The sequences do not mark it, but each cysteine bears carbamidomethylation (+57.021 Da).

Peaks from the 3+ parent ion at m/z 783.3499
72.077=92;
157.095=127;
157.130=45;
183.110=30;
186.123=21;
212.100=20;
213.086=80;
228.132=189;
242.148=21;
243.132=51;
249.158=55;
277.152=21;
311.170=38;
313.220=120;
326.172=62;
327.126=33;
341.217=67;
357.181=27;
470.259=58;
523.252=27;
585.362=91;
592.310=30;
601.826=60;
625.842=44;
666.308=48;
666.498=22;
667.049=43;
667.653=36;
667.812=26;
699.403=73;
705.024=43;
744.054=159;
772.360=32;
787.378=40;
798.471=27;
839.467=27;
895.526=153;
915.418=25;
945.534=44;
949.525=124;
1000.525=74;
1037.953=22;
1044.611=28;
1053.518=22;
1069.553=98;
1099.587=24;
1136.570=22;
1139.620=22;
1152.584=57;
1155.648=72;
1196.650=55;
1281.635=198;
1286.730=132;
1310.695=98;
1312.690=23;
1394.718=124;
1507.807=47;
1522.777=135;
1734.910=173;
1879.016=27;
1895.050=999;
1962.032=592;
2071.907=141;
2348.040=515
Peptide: YIYNFELEKEDSNYYDSR (0.60)
Peak identities: y16 (2071.907); b2 (277.152); a2 (249.158); parent (2348.040)

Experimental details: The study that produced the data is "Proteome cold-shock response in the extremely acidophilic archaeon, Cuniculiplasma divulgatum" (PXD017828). In terms of species, the sample is from Cuniculiplasma divulgatum. Cells bead-beaten in ammonium bicarbonate with protease inhibitors; RapiGest denaturation, DTT/iodoacetamide, overnight trypsin digestion; glycophosphorylase B standard spiked; nanoACQUITY UPLC with SYNAPT G2-Si label-free quantification. Recorded for this sample: strain: S5 (JCM 30642T); material: cells; medium: modified DSMZ medium 88. For digestion, trypsin was used.